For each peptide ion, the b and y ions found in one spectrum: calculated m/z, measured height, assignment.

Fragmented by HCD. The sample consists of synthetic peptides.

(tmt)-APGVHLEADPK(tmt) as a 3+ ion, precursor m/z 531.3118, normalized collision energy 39
237.168(2) = y2²⁺; 301.207(10) = b1; 346.208(61) = b5²⁺; 376.276(9) = y1; 402.750(9) = b6²⁺
455.282(13) = b3; 467.271(12) = b7²⁺; 473.328(100) = y2; 502.790(3) = b8²⁺; 519.793(2) = y7²⁺
554.350(79) = b4; 560.303(6) = b9²⁺; 588.355(6) = y3; 646.364(1) = y10²⁺; 659.393(9) = y4
691.409(9) = b5; 788.435(8) = y5; 901.519(4) = y6; 1119.600(1) = b9

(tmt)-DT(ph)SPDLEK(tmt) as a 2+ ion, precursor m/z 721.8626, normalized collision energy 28
345.197(36) = b1; 376.276(29) = y1; 505.318(6) = y2; 526.211(72) = b2; 613.243(15) = b3
618.402(42) = y3; 733.429(6) = y4; 825.323(16) = b5; 830.482(45) = y5; 917.514(100) = y6
938.407(3) = b6; 1067.450(5) = b7; 1098.528(3) = y7

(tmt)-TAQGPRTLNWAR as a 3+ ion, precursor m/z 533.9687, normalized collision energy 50
175.119(100) = y1; 246.156(15) = y2; 331.218(53) = b1; 402.255(61) = b2; 420.748(9) = b6²⁺
432.235(13) = y3; 471.272(8) = b7²⁺; 527.814(5) = b8²⁺; 530.314(40) = b3; 535.796(1) = y9²⁺
546.278(18) = y4; 584.835(10) = b9²⁺; 587.335(32) = b4; 659.362(15) = y5; 684.388(7) = b5
760.410(17) = y6; 1013.564(4) = y8; 1168.664(5) = b9